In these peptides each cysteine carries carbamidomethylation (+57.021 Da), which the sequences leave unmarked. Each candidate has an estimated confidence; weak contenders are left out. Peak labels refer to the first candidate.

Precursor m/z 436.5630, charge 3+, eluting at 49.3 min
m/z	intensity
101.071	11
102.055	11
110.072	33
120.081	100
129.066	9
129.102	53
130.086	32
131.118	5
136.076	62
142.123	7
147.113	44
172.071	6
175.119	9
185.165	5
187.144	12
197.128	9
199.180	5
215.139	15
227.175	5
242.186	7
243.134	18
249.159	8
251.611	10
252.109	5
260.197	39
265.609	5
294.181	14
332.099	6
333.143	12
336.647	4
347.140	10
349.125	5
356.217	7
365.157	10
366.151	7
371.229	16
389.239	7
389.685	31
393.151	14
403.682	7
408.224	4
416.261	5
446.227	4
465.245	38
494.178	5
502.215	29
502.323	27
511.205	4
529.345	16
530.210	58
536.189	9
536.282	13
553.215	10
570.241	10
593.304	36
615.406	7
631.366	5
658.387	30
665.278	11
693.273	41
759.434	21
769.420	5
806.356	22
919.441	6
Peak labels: 147.113 y1 +K; 260.197 y2 +L; 389.239 y3 +E; 502.323 y4 +I; 615.406 y5 +I; 393.151 b4; 530.210 b5 +H; 265.609 b5++; 693.273 b6 +Y; 347.140 b6++; 806.356 b7 +I; 403.682 b7++; 919.441 b8 +I; 129.102 y1-H2O; 130.086 y1-NH3; 242.186 y2-H2O; 371.229 y3-H2O; 365.157 a4; 502.215 a5; 665.278 a6; 356.217 int IIE; 101.071 Imm-Q; 102.055 Imm-E; 110.072 Imm-H; 136.076 Imm-Y
Leading candidate: (pyro)-QGSHHYIIELK [99%]
PTMs: cyclisation to pyroglutamate on the N-terminus
Elemental formula: C60H90N16O17
Error: +0.1 ppm
Share of listed intensity explained: 52%
Bonds covered: 7 of 10
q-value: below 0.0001
Precursor neutral mass: 1306.667 Da
Order not shown by the fragments: Q1-H4
Probably co-isolated: NNHFGFGAGNFK [z=3] - 294.181 y2; 366.151 b3; 408.224 y3; 465.245 y4; 536.282 y5; 570.241 b5; 593.304 y6

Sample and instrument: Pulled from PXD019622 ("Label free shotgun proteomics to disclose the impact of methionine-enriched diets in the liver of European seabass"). The sample was obtained from Dicentrarchus labrax. Conditions of this sample: material: liver; time: 85 days of feeding. Protease used: trypsin. Note that the instrument was Q Exactive.